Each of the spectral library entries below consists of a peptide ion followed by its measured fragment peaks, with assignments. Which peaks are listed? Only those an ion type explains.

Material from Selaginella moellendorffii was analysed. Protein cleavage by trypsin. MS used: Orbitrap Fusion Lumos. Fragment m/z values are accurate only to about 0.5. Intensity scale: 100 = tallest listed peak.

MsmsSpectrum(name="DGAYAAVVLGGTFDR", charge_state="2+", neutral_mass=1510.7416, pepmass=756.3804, mass_to_charge=np.array([538.34,595.43,596.46,648.53,652.44,653.47,747.43,765.59,842.69,860.64,861.62,864.64,917.69,918.74,963.72,1034.84]), rel_int=np.array([13,59,10,34,100,22,80,34,14,64,30,38,45,30,19,21]), label=["y4+","y5+","y5+ iso1","b7+","y6+","y6+ iso1","parent-H2O++","y7+","b9-H2O+","b9+","b9+ iso1","y8+","b10+","b10+ iso1","y9+","y10+"])
Match confidence: 0.99

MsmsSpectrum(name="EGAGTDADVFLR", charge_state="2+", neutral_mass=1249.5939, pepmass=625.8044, mass_to_charge=np.array([398.24,435.35,534.51,617.28,649.57,699.36,717.44,720.56,798.43,835.59,836.74,936.69,945.51,993.59,994.68]), rel_int=np.array([15,90,16,100,66,31,23,30,29,76,25,59,18,30,24]), label=["b5-H2O+","y3+","y4+","parent-H2O++","y5+","b8-H2O+","b8+","y6+","b9-H2O+","y7+","y7+ iso1","y8+","b10-H2O+","y9+","y9+ iso1"])
Match confidence: 0.99

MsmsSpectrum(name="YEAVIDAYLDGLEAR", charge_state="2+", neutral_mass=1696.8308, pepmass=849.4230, mass_to_charge=np.array([435.44,660.47,936.74,1122.76,1123.86,1236.04,1236.89,1335.07]), rel_int=np.array([20,55,43,100,55,46,32,16]), label=["a4+","y6+","y8+","y10+","y10+ iso1","y11+","y11+ iso1","y12+"])
Match confidence: 0.98